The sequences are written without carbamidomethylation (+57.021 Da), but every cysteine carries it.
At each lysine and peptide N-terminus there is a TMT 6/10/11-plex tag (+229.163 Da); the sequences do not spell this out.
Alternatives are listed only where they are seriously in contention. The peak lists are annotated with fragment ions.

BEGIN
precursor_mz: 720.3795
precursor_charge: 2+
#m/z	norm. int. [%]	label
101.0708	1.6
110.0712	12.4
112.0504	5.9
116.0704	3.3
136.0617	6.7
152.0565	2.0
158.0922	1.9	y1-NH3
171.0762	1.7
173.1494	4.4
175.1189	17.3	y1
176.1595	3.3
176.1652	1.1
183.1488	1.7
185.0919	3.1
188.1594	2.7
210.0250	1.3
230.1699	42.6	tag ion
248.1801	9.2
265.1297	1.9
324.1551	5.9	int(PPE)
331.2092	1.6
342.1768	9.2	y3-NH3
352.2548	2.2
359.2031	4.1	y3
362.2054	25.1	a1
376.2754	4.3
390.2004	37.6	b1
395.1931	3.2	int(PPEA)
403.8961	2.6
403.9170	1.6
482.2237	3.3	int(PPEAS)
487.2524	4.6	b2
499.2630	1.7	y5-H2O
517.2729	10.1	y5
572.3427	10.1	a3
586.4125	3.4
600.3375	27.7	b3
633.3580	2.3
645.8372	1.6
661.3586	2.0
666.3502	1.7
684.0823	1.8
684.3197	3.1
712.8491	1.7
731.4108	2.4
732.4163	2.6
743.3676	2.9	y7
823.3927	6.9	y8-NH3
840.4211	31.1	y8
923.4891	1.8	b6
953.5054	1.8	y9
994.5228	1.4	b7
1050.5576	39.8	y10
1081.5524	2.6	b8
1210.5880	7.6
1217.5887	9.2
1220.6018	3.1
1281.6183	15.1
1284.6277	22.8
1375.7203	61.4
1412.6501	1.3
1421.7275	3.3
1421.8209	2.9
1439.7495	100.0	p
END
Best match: CPLPPEASPSR (99%)
Modifications: only the fixed ones
Chemical formula: C59[13C]4H103N16[15N]O19S
Calculated mass: 1438.7441 Da
Error: +0.2 ppm
Share of listed intensity explained: 64%
Species: Homo sapiens
Measured neutral mass: 1438.744 Da

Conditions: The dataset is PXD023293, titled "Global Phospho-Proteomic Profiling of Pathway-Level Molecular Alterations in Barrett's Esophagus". Species of origin: Homo sapiens. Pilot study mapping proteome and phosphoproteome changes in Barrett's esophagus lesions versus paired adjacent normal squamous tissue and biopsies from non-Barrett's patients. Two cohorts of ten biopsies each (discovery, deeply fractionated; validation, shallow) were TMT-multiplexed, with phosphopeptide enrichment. Sample conditions: material: esophageal biopsy; multiplexed: Barrett's esophagus, paired adjacent normal and non-Barrett's control biopsies. Proteolytic enzyme: trypsin. Source instrument: Q Exactive HF-X. Fragments with a clear isotope pattern were recalculated as singly charged ions.